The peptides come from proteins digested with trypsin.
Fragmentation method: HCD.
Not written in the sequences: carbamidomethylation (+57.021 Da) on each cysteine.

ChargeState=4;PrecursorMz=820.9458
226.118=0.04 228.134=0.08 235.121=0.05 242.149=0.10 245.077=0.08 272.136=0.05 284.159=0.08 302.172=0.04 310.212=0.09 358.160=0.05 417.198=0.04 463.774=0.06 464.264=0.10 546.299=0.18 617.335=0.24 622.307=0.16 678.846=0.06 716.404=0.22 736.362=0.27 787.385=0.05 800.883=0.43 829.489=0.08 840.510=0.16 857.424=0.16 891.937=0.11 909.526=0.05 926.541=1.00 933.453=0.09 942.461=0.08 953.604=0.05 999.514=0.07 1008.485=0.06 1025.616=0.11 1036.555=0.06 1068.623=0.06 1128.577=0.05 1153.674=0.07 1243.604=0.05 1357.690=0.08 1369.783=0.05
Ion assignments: 546.299 = y5; 617.335 = y6 +A; 716.404 = y7 +V; 829.489 = y8 +L; 926.541 = y9 +P; 463.774 = y9 2+; 1025.616 = y10 +V; 1153.674 = y11 +Q; 228.134 = b3 +GGL; 464.264 = b5 +VH; 1128.577 = b11; 1243.604 = b12 +D; 622.307 = b12 2+; 678.846 = b13 2+ +L; 736.362 = b14 2+ +D; 800.883 = b15 2+ +E; 857.424 = b16 2+ +L; 272.136 = y2-NH3; 891.937 = b17-H2O 2+; 942.461 = b18-H2O 2+; 235.121 = internal-HP; 242.149 = internal-LQ; 245.077 = internal-ED; 284.159 = internal-TSI-H2O; 302.172 = internal-TSI; 310.212 = internal-VPL; 358.160 = internal-IED
Candidates:
* GGLVHPHTSIEDLDELSTLLQVPLVAGTVNR (99%)
Modifications: none | Calculated monoisotopic mass: 3279.7463 Da | Explained intensity: 82% | Bond coverage: 15 of 30 | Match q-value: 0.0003 | Observed mass: 3279.754 Da | Order not shown by the fragments: G1-L3, V4-H5, P6-E11, S17-L20, G27-R31